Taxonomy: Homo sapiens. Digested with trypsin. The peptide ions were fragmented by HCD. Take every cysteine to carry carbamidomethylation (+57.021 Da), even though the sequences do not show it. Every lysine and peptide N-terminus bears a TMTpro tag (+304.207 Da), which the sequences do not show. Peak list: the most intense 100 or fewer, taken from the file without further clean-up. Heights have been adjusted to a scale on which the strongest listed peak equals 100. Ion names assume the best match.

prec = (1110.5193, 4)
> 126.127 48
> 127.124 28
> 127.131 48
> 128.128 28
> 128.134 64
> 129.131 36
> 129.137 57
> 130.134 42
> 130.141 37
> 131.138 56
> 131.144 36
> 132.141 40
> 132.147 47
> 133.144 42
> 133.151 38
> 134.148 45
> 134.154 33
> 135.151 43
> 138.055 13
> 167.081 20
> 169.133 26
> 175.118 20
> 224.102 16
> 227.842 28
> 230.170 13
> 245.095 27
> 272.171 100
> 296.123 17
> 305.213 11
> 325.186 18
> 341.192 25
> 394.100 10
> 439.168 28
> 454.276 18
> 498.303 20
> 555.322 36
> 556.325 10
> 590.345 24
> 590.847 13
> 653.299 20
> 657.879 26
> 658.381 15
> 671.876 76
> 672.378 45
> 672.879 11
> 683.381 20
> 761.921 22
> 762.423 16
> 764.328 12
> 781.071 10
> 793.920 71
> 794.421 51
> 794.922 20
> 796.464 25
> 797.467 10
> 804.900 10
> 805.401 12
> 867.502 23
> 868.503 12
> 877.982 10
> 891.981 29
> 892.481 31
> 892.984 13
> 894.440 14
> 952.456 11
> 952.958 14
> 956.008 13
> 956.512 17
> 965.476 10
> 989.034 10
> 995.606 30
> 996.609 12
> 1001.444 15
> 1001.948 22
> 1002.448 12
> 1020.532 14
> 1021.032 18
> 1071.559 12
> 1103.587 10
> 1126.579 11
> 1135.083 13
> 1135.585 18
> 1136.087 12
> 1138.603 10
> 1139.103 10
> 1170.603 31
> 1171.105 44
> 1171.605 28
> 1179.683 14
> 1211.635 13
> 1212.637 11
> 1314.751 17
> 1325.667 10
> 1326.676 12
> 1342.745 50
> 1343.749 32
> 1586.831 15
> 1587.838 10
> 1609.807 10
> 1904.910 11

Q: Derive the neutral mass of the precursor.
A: 4438.048 Da, calculated as (m/z − 1.00728) × 4.

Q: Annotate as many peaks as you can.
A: y1 +R (175.12) | y2 +P (272.17) | y3 +S(+79.97) (439.17) | y5 +TL (653.30) | y7 +LQ (894.44) | y8 +A (965.48) | b3 +EKE (995.61) | b3 2+ (498.30) | b5 +PS (1179.68) | b5 2+ (590.35) | b6 +Y (1342.75) | b6 2+ (671.88) | b8 +PM(+15.99) (1586.83) | b8 2+ (793.92) | b10 2+ +PV (891.98) | b11 2+ +Q (956.01) | b12 2+ +E (1020.53) | b14 2+ +TQ (1135.08) | b15 2+ +A (1170.60) | y3-H3PO4 (341.19) | y4-H3PO4 (454.28) | y5-H3PO4 (555.32) | y6-H3PO4 (683.38) | y6-NH3 (764.33) | y7-H3PO4 (796.46) | y8-H3PO4 (867.50) | y11-H3PO4 (1211.64) | y12-H3PO4 (1325.67) | y15-H3PO4 2+ (804.90) | y18-H3PO4 2+ (1001.44) | b14-NH3 2+ (1126.58) | a6 (1314.75) | internal PM(+15.99) (245.10) | internal PVQ (325.19) | internal PES(+79.97) (394.10) | intact tag (305.21) | reporter ion (126.13) | reporter ion (127.12) | reporter ion (127.13) | reporter ion (128.13) | reporter ion (128.13) | reporter ion (129.13) | reporter ion (129.14) | reporter ion (130.13) | reporter ion (130.14) | reporter ion (131.14) | reporter ion (131.14) | reporter ion (132.14) | reporter ion (132.15) | reporter ion (133.14) | reporter ion (133.15) | reporter ion (134.15) | reporter ion (134.15) | reporter ion (135.15) | y5-H3PO4 isotope (556.33) | b5 2+ isotope (590.85) | b6 2+ isotope (672.38) | b6 2+ 2nd isotope (672.88) | b8 2+ isotope (794.42) | b8 2+ 2nd isotope (794.92) | y7-H3PO4 isotope (797.47) | y15-H3PO4 2+ isotope (805.40) | y8-H3PO4 isotope (868.50) | b10 2+ isotope (892.48) | b10 2+ 2nd isotope (892.98) | b11 2+ isotope (956.51) | b3 isotope (996.61) | y18-H3PO4 2+ isotope (1001.95) | y18-H3PO4 2+ 2nd isotope (1002.45) | b12 2+ isotope (1021.03) | b14 2+ isotope (1135.59) | b14 2+ 2nd isotope (1136.09) | b15 2+ isotope (1171.11) | b15 2+ 2nd isotope (1171.61) | y11-H3PO4 isotope (1212.64) | y12-H3PO4 isotope (1326.68) | b6 isotope (1343.75) | b8 isotope (1587.84)

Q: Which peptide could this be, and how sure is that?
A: EKEPSYPM(+15.99)PVQETQAPES(+79.97)PGENSEQALQTLS(+79.97)PR
Est. probability: 0.99
Competing matches: n/a

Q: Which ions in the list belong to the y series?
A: y1, y2, y3, y5, y7 and y8.

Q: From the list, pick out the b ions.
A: b3, b5, b6, b8, b10, b11, b12, b14 and b15.

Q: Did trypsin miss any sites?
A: 1 missed, following K2.

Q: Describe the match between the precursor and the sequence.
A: Calculated m/z 1110.5216 implies an error of -2.1 ppm.